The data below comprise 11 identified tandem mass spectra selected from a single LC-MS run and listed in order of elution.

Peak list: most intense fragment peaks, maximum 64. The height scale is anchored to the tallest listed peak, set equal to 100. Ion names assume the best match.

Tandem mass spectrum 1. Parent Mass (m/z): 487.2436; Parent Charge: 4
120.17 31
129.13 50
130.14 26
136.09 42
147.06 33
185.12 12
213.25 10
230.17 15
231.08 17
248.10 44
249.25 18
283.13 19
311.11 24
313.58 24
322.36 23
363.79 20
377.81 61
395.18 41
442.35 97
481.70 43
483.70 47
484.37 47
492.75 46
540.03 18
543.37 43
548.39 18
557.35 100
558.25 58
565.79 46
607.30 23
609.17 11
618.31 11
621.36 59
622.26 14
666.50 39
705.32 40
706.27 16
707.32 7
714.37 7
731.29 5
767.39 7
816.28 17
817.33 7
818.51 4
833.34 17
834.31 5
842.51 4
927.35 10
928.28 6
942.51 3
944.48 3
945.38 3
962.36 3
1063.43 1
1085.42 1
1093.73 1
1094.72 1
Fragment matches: 120.17 is immonium F, 129.13 is a1 or y1-H2O, 136.09 is immonium Y, 147.06 is y1, 230.17 is y2-H2O, 231.08 is y2-NH3, 248.10 is y2, 313.58 is b5++, 377.81 is b6++, 395.18 is y3, 442.35 is b7++, 481.70 is y7++, 483.70 is b8-H2O++, 492.75 is b8++, 548.39 is b9-H2O++, 557.35 is b9++, 558.25 is y4, 621.36 is b10++, 705.32 is y5, 706.27 is y5 isotope, 767.39 is b12-H2O++, 816.28 is y6-NH3, 833.34 is y6, 834.31 is y6 isotope, 944.48 is y7-H2O, 945.38 is y7-NH3, 962.36 is y7, 1063.43 is y8
Sequence: RRANQQETEQFYFTK (prob. 99%)
Modified residues: none; Backbone bonds with an ion: 10 of 14

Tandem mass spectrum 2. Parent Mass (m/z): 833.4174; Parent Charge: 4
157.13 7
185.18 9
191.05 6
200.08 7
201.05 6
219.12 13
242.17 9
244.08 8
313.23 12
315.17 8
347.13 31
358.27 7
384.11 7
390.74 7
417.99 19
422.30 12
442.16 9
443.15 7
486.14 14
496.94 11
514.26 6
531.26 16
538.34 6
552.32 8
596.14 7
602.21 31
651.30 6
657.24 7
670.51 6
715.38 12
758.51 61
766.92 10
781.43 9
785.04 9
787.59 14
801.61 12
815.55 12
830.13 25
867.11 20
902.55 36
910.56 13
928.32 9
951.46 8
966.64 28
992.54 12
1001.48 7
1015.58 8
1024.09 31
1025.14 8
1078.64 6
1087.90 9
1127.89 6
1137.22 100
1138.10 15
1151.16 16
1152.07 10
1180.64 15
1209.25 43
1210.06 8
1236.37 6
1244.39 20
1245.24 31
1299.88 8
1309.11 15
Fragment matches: 191.05 is a2, 219.12 is b2, 244.08 is y2, 315.17 is y3, 347.13 is b3, 358.27 is b7++, 390.74 is y7++, 422.30 is b8++, 496.94 is y9++, 514.26 is b5-NH3, 531.26 is b5, 602.21 is b6 or y17+++, 715.38 is b7, 758.51 is y22+++, 787.59 is y23+++, 830.13 is y25+++, 902.55 is y17++, 910.56 is y27+++, 966.64 is y19++, 992.54 is y9, 1024.09 is y20++, 1137.22 is y22++, 1180.64 is y11, 1209.25 is y24++, 1309.11 is y26++
Sequence: M[Oxidation]AQALALQAGSPEDGAPPRGSESTPDSLHKAPK (prob. 99%)
Modified residues: oxidation on M1; Backbone bonds with an ion: 17 of 32

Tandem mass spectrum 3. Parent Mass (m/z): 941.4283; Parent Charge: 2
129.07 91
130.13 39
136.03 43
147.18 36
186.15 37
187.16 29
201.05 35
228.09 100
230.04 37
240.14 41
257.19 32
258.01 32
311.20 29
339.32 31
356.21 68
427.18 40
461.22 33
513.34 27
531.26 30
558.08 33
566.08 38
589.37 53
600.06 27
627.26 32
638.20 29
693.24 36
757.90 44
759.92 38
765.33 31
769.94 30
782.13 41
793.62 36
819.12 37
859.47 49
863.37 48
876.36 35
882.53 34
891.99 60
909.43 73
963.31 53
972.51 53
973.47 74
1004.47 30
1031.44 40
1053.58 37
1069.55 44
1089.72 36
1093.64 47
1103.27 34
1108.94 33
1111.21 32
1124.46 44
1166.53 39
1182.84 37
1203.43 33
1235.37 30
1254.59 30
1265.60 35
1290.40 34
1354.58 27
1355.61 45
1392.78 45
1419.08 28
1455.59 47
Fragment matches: 129.07 is y1-H2O, 147.18 is y1, 228.09 is b2, 356.21 is b3, 427.18 is b4, 627.26 is y10++, 693.24 is y5, 863.37 is y7, 891.99 is y15++, 1124.46 is y9, 1354.58 is y11, 1455.59 is y12
Sequence: VQQATTENM[Oxidation]GLMDNWK (prob. 98%)
Modified residues: oxidation on M9; Backbone bonds with an ion: 10 of 15

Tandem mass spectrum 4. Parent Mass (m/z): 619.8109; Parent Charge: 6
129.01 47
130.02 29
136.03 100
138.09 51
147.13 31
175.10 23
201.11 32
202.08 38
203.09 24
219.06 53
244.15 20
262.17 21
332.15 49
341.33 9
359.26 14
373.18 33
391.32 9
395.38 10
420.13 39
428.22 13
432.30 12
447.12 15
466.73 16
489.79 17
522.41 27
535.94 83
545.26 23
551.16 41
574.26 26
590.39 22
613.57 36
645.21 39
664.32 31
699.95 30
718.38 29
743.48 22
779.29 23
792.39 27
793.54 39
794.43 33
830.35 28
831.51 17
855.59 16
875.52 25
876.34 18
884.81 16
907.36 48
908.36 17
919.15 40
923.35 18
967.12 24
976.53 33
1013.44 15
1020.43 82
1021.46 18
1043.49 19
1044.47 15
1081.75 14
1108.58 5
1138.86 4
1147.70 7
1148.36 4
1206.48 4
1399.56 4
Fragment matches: 129.01 is y1-H2O, 136.03 is immonium Y, 147.13 is y1, 201.11 is a2, 359.26 is b7++, 373.18 is y3, 522.41 is b10++, 545.26 is y5, 699.95 is y12++, 743.48 is y13++, 779.29 is y7, 830.35 is b8, 831.51 is b8 isotope, 875.52 is y15++, 907.36 is y8, 908.36 is y8 isotope, 919.15 is y16++, 967.12 is y17-H2O++, 1043.49 is b10, 1044.47 is b10 isotope, 1081.75 is y29+++ or y19-NH3++, 1108.58 is b30-H2O+++, 1206.48 is b11
Sequence: VEKDSTGLVNYLTDDLNSYTSPHEKKPHTAPEK (prob. 99%)
Modified residues: none; Backbone bonds with an ion: 13 of 32

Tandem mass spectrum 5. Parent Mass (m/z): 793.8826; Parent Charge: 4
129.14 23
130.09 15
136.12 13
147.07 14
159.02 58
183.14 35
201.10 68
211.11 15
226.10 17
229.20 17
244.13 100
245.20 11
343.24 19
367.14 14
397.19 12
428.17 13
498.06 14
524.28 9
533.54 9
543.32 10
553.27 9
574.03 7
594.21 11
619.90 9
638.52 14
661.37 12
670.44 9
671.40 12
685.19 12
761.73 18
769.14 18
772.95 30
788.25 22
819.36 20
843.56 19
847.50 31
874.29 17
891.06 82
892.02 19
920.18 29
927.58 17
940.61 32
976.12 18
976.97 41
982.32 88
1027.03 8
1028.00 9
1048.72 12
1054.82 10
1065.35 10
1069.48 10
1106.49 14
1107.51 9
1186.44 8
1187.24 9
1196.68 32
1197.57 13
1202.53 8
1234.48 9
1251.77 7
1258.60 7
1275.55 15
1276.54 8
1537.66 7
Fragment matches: 129.14 is y1-H2O, 147.07 is y1, 159.02 is immonium W, 201.10 is a2, 211.11 is b2-H2O, 226.10 is y2-H2O, 229.20 is b2, 244.13 is y2, 343.24 is y3, 397.19 is b3-H2O, 543.32 is y5, 769.14 is b15++, 819.36 is y15++, 847.50 is y16++, 891.06 is y17++, 920.18 is y27+++, 940.61 is y18++, 976.12 is y19++, 982.32 is y28+++, 1106.49 is y10, 1107.51 is y10 isotope, 1196.68 is y24++, 1234.48 is y11, 1275.55 is b12-H2O
Sequence: EVWTQHPGEGTAVSGGSEEKDFSDVTVVPK (prob. 99%)
Modified residues: none; Backbone bonds with an ion: 14 of 29

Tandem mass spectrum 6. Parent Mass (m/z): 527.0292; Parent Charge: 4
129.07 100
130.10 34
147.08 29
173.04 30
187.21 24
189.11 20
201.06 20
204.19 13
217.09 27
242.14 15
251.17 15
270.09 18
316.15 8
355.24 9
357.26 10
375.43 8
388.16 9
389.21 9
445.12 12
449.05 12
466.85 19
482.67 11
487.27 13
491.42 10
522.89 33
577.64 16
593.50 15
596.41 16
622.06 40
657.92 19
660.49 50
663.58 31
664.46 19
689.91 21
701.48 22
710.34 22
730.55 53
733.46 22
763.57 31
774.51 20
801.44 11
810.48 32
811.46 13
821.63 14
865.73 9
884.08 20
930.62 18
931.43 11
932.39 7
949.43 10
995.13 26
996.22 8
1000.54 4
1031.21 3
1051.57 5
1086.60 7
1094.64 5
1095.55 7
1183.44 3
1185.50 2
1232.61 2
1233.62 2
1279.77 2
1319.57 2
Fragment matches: 129.07 is y1-H2O, 147.08 is y1, 201.06 is y2-NH3, 242.14 is b2, 388.16 is y4, 522.89 is precursor-H2O++++, 622.06 is y16+++, 710.34 is y12++, 801.44 is y14-H2O++, 810.48 is y14++, 884.08 is y15++, 949.43 is y8, 1086.60 is y9, 1232.61 is y10-NH3, 1233.62 is y10-NH3 isotope
Sequence: KLPFAEGLYHFYHNGLAK (prob. 99%)
Modified residues: none; Backbone bonds with an ion: 8 of 17

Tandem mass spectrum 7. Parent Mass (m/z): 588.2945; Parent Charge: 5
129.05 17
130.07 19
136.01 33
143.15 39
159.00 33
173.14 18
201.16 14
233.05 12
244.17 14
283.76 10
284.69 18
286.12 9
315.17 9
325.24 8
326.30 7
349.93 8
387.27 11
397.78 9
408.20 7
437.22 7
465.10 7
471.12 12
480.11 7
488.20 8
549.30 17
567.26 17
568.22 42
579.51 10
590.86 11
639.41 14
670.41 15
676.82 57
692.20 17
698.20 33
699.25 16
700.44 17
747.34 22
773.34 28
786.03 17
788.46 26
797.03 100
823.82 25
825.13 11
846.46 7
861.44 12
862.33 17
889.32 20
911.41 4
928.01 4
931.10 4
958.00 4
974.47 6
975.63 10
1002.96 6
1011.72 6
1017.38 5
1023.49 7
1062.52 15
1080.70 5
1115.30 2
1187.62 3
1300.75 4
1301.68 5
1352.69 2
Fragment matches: 136.01 is immonium Y, 159.00 is immonium W, 286.12 is y2-NH3, 387.27 is y6++, 480.11 is b4, 549.30 is b5-H2O, 567.26 is b5, 590.86 is y9++, 670.41 is a6, 676.82 is y11++, 698.20 is b6, 699.25 is b6 isotope, 747.34 is y18+++, 773.34 is y6, 958.00 is y15++, 1017.38 is y8, 1023.49 is b9, 1300.75 is b11, 1352.69 is y11
Sequence: LRPISMPVEYNWVGDYEDPNKMKR (prob. 99%)
Modified residues: none; Backbone bonds with an ion: 9 of 23

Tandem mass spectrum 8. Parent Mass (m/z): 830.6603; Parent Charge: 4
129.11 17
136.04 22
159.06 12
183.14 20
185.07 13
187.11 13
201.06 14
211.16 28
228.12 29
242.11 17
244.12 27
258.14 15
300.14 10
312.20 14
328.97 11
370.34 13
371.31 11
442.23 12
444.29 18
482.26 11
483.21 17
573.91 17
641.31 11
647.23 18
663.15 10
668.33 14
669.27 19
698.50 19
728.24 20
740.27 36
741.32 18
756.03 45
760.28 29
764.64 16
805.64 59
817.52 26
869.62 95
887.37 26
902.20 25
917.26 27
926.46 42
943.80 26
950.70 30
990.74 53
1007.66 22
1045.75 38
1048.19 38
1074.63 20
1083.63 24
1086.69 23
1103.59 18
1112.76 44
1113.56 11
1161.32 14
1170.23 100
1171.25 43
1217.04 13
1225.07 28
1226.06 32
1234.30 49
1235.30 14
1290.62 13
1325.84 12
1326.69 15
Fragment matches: 129.11 is y1-H2O, 211.16 is b2-NH3, 228.12 is b2, 244.12 is y2, 370.34 is b4, 483.21 is b5, 641.31 is a7, 668.33 is y6-H2O, 669.27 is b7, 698.50 is y13++, 740.27 is b8, 741.32 is b8 isotope, 756.03 is y14++, 805.64 is y15++, 869.62 is y16++, 926.46 is y17++, 990.74 is y18++, 1048.19 is y19++, 1112.76 is y20++, 1170.23 is y21++, 1234.30 is y22++, 1290.62 is y23++
Sequence: VQAALDAALQDEDEIQVDASSFESTASRKPK (prob. 99%)
Modified residues: none; Backbone bonds with an ion: 16 of 30

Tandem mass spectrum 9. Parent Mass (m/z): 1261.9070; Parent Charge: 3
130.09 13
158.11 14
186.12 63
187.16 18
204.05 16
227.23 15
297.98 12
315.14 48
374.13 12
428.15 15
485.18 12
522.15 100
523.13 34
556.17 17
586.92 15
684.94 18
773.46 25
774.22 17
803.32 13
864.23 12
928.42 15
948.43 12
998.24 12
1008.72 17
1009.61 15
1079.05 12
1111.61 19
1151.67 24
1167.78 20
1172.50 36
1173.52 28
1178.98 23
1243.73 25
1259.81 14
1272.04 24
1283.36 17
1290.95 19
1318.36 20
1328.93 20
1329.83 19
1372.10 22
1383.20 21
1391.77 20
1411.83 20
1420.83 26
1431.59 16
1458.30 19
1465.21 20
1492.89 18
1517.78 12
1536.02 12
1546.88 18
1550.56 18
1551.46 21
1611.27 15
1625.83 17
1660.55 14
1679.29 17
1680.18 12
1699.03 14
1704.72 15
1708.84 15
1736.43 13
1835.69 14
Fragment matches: 158.11 is a2 or y1-NH3, 186.12 is b2, 315.14 is b3, 428.15 is b4, 485.18 is b5, 522.15 is y4, 523.13 is y4 isotope, 556.17 is b6, 586.92 is y9++, 773.46 is y12++, 928.42 is y7, 1172.50 is y9, 1173.52 is y9 isotope, 1328.93 is y22++, 1431.59 is y11-NH3, 1492.89 is b27++, 1550.56 is y26++, 1835.69 is y32++
Sequence: NAELGAEGEEQDSVAQRDLPEPEFPFQYDPSYR (prob. 90%)
Modified residues: none; Backbone bonds with an ion: 13 of 32

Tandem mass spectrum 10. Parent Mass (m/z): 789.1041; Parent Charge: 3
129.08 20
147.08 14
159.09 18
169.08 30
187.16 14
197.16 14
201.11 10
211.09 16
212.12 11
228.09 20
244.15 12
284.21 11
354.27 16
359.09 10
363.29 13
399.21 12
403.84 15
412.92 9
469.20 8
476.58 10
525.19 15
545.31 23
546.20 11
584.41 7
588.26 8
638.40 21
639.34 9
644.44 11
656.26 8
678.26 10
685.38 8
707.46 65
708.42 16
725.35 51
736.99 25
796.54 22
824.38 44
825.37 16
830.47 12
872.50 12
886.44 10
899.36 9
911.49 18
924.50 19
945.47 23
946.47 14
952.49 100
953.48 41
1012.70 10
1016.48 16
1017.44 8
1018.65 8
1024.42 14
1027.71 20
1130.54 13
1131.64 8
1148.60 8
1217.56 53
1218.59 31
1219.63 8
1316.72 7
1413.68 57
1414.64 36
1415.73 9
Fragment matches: 129.08 is y1-H2O, 147.08 is y1, 159.09 is immonium W, 211.09 is b2-NH3, 228.09 is b2, 359.09 is y3, 363.29 is b7++, 412.92 is b8++, 525.19 is b5 or b10++, 545.31 is y4, 546.20 is y4 isotope, 638.40 is b6, 639.34 is b6 isotope, 644.44 is y5, 707.46 is y12++, 725.35 is b7, 824.38 is b8, 825.37 is b8 isotope, 830.47 is y6, 924.50 is a9, 945.47 is y7, 946.47 is y7 isotope, 952.49 is b9, 953.48 is b9 isotope, 1016.48 is y8, 1017.44 is y8 isotope, 1130.54 is y9, 1148.60 is b11, 1217.56 is y10, 1218.59 is y10 isotope, 1316.72 is y11, 1413.68 is y12, 1414.64 is y12 isotope
Sequence: ARLPSLSVQPVSNADWVWLVK (prob. 99%)
Modified residues: none; Backbone bonds with an ion: 15 of 20

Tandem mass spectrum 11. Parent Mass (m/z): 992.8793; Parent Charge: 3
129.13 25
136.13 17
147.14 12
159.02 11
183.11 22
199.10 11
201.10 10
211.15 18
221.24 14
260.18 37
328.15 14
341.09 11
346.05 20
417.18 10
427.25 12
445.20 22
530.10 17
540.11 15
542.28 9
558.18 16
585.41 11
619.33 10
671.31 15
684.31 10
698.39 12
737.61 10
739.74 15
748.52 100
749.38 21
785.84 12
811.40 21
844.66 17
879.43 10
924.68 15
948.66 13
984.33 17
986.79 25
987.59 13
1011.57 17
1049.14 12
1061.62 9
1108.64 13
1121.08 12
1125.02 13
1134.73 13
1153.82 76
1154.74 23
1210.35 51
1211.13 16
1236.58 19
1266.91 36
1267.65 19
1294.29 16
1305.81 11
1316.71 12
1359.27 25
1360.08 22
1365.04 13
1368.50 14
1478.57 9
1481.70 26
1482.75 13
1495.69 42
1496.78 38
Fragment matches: 129.13 is y1-H2O, 147.14 is y1, 199.10 is b2-H2O, 260.18 is y2, 346.05 is b3, 417.18 is a4 or y7++, 445.20 is b4 or y4-NH3, 540.11 is b5-H2O, 558.18 is b5, 671.31 is b6, 748.52 is y13++, 1011.57 is y18++, 1125.02 is y20++, 1153.82 is y21++, 1210.35 is y22++, 1266.91 is y23++, 1316.71 is y24++, 1359.27 is b25++, 1368.50 is b13, 1481.70 is b14, 1482.75 is b14 isotope, 1495.69 is y13, 1496.78 is y13 isotope
Sequence: ESEVLIGNLGDKLIPPQDILRDVSDLK (prob. 90%)
Modified residues: none; Backbone bonds with an ion: 10 of 26

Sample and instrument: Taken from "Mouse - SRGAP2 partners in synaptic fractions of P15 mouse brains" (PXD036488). Organism of origin: Mus musculus. The sample: strain: Swiss; material: brain synaptic membrane fraction; time: postnatal day 15; extract: co-immunoprecipitation, on-bead tryptic digest. The peptides result from digestion with trypsin. Recorded with HCD fragmentation (instrument: Orbitrap Fusion). Expect fragment mass errors of up to 0.5 m/z.